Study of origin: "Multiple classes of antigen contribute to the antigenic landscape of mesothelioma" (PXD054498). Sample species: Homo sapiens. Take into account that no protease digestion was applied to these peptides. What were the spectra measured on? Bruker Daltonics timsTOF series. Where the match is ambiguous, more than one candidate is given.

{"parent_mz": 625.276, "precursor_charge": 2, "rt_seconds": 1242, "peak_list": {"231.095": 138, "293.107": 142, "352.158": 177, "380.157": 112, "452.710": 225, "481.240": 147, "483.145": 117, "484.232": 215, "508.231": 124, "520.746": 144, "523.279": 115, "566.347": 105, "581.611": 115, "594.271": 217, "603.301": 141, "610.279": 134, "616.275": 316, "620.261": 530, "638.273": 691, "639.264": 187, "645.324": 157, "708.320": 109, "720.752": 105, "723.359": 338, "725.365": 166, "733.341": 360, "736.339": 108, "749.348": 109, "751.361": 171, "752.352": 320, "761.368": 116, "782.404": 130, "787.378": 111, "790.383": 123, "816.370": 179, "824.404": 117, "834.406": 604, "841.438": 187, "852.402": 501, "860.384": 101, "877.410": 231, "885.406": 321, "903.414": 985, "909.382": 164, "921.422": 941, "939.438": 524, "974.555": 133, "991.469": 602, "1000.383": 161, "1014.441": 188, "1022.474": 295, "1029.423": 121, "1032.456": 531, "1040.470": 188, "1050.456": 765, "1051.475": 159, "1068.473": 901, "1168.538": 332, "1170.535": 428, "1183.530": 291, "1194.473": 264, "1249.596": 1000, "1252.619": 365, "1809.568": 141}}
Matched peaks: y6 749.348, y8 +LE 991.469, b5 638.273, b6 +I 751.361, b7 +T 852.402, b8 +S 939.438, b9 +E 1068.473, y2-H2O 293.107, y5-H2O 594.271, y7-H2O 860.384, b5-H2O 620.261, b6-H2O 733.341, b7-H2O 834.406, b8-H2O 921.422, b9-H2O 1050.456, a2 231.095, a5 610.279, a6 723.359, a7 824.404, p-H2O++ 616.275, int. EHIT 481.240, b9-H2O M+1 1051.475
Best candidate: EELEHITSEY
Est. probability: 99%
Modified residues: none | Monoisotopic mass: 1248.5510 Da | Intensity explained: 47% | Bonds covered: 7 of 9 | Measured neutral mass: 1248.537 Da | Residues whose order the peaks leave open: L3-E4